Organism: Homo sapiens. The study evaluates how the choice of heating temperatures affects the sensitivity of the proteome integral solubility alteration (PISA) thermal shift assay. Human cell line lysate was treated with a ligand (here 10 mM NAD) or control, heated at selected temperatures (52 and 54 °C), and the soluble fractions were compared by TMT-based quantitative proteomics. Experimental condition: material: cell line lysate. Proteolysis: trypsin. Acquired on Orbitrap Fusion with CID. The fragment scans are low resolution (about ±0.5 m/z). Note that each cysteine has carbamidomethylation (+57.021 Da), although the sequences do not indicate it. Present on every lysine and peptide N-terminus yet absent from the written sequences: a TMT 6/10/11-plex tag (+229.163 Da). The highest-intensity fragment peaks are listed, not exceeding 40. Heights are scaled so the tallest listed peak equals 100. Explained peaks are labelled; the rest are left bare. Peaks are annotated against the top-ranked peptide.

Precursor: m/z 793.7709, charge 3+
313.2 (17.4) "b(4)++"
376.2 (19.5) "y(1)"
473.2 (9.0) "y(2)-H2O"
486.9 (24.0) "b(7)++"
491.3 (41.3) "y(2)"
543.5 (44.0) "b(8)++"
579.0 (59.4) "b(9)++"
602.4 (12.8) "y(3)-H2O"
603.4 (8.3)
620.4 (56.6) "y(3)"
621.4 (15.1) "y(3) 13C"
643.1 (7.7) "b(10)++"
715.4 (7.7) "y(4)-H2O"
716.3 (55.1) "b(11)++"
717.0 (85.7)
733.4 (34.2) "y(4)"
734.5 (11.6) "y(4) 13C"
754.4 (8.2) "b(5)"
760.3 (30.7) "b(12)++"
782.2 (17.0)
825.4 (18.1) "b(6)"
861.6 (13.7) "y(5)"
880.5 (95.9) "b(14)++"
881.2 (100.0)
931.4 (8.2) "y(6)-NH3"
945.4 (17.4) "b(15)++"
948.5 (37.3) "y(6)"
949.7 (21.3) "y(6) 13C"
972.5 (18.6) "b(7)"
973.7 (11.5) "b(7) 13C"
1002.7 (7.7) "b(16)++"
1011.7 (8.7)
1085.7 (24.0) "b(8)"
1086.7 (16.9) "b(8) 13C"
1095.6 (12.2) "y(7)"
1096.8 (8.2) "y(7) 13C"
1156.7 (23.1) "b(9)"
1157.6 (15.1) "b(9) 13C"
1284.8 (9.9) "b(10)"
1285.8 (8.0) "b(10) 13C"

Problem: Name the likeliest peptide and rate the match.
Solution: NPALEAFLAQFSQLEDK [99%]